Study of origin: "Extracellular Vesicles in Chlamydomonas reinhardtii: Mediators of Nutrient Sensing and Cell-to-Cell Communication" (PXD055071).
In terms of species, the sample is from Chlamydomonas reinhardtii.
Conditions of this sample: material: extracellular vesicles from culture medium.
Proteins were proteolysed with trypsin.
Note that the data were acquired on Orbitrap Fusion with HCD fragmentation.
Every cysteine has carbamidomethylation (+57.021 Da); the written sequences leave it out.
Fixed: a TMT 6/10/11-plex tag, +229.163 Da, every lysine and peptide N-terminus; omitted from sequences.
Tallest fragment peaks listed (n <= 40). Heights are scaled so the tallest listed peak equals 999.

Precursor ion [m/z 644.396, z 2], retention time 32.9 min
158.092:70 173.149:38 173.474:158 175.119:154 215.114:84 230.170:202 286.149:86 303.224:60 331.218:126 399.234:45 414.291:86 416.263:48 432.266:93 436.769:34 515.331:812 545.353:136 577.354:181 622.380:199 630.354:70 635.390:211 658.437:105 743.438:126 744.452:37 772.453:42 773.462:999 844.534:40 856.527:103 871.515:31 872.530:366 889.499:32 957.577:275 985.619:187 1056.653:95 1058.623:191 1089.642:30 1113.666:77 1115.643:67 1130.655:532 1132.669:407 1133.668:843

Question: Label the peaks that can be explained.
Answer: y1 +R at 175.119 | y4 +LAG at 416.263 | y5 +V at 515.331 | y6 +D at 630.354 | y7 +L at 743.438 | y8 +L at 856.527 | y9 +T at 957.577 | b1 +T at 331.218 | b2 +T at 432.266 | b3 +L at 545.353 | b4 +L at 658.437 | b5 +D at 773.462 | b6 +V at 872.530 | b7 +L at 985.619 | b8 +A at 1056.653 | b9 +G at 1113.666 | y1-17 at 158.092 | y2-17 at 215.114 | y3-17 at 286.149 | y4-17 at 399.234 | a1 at 303.224 | a6 at 844.534 | prec-18^2 at 635.390 | intact tag at 230.170

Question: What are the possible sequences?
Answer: TTLLDVLAGR [very high]

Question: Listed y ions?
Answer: y1, y4, y5, y6, y7, y8 and y9.

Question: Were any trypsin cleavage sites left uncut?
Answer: No.

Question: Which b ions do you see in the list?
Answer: b1, b2, b3, b4, b5, b6, b7, b8 and b9.